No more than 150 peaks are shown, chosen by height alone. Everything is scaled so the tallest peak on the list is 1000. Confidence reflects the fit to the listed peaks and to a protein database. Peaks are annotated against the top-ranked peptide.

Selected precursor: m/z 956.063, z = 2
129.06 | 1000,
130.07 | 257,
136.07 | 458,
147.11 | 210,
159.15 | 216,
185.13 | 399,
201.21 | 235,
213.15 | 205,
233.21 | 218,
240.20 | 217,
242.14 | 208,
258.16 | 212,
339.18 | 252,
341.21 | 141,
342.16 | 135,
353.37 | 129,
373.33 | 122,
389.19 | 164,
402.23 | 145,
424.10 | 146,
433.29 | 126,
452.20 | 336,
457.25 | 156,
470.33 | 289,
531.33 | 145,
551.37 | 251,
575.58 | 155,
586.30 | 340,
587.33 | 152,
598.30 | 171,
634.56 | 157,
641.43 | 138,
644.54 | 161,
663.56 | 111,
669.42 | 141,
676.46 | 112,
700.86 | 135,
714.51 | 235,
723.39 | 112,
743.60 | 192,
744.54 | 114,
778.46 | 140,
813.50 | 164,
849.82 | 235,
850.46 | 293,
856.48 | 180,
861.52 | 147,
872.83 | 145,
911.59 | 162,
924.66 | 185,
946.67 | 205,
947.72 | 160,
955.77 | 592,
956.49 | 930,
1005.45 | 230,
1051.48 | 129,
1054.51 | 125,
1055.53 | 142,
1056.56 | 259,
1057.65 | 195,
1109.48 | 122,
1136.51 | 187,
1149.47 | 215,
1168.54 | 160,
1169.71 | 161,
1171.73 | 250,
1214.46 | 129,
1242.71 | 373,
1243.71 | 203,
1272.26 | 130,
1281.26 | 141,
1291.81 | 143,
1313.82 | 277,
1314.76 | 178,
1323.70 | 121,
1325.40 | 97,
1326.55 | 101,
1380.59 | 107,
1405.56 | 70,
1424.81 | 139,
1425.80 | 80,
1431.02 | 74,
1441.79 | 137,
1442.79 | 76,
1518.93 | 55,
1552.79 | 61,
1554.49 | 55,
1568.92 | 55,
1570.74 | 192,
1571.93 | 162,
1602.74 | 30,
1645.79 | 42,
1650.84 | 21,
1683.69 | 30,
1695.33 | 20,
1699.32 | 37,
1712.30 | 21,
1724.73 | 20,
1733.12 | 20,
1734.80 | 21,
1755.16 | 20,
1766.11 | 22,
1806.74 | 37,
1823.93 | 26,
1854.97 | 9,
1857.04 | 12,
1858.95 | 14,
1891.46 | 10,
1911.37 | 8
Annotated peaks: 147.11 = y1 +K, 402.23 = y4 +AAL, 531.33 = y5 +E, 644.54 = y6 +L, 743.60 = y7 +V, 856.48 = y8 +L, 1056.56 = y10 +SI, 1171.73 = y11 +D, 586.30 = y11++, 1242.71 = y12 +A, 1313.82 = y13 +A, 1441.79 = y14 +Q, 213.15 = b2 +VL, 341.21 = b3 +K, 470.33 = b4 +E, 598.30 = b5 +Q, 669.42 = b6 +A, 1055.53 = b10, 1168.54 = b11 +L, 634.56 = b12++ +V, 129.06 = y1-H2O, 242.14 = y2-H2O, 1424.81 = y14-NH3, 1552.79 = y15-H2O, 452.20 = b4-H2O, 723.39 = b7-NH3, 185.13 = a2, 641.43 = a6, 744.54 = y7 iso1, 1057.65 = y10 iso1, 1243.71 = y12 iso1, 1314.76 = y13 iso1, 1425.80 = y14-NH3 iso1, 1442.79 = y14 iso1
What it could be:
#1 VLKEQAADSILVLEAALK - 0.99
PTMs: none
Chemical formula: C86H151N21O27
Calculated monoisotopic mass: 1910.1088 Da
Backbone bonds with an ion: 13 of 17
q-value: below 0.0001
From protein: Integrator complex subunit 8 (INTS8, Q75QN2)
Residues: 190-207
Taxon: Homo sapiens
Measured neutral mass: 1910.111 Da

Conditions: The material is from Homo sapiens. Recorded for this sample: strain: HEK; material: cell lysate; extract: GFP-Trap immunoprecipitation, on-bead trypsin/LysC digest; time: 2 days after transfection. The protease used was trypsin. Setup: Orbitrap Fusion, HCD. Fragment tolerance: 0.5 m/z.